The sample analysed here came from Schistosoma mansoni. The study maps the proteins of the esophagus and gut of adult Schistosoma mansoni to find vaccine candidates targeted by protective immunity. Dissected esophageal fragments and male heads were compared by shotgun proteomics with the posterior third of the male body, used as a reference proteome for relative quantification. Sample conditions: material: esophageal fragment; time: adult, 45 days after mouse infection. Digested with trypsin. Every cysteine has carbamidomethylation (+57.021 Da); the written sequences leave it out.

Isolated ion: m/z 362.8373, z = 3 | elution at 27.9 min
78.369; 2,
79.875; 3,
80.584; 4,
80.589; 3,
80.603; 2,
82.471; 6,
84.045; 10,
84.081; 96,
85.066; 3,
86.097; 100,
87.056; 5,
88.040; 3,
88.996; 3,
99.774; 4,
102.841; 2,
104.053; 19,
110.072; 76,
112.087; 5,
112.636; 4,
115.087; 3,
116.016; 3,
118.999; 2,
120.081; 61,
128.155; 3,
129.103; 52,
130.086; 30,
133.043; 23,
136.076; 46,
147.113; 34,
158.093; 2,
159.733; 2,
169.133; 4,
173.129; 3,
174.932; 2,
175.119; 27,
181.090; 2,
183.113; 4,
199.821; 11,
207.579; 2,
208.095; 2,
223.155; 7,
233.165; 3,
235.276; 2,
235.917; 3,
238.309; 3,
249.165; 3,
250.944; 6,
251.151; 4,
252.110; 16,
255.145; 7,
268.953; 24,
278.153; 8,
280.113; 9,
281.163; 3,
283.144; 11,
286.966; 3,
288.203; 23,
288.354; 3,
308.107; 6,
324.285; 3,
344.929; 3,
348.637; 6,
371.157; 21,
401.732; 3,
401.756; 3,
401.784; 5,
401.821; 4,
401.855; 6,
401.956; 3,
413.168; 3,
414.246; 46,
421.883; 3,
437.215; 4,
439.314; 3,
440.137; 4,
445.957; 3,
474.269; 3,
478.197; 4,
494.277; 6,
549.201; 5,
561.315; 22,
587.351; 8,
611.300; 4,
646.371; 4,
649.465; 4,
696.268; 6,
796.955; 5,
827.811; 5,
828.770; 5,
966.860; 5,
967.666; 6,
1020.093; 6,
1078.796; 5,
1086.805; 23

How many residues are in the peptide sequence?
8 residues in total.

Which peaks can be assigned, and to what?
84.08 immonium K-NH3; 86.10 immonium L/I; 87.06 immonium N; 104.05 immonium M; 110.07 immonium H; 120.08 immonium F; 129.10 y1-H2O; 130.09 y1-NH3; 133.04 immonium C(cam); 147.11 y1; 252.11 b2; 278.15 y2; 348.64 b5 2+; 371.16 b3-H2O; 549.20 b4; 696.27 b5

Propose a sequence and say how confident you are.
HNHCFLMK
Confidence in the match: 98%

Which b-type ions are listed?
b2, b4 and b5.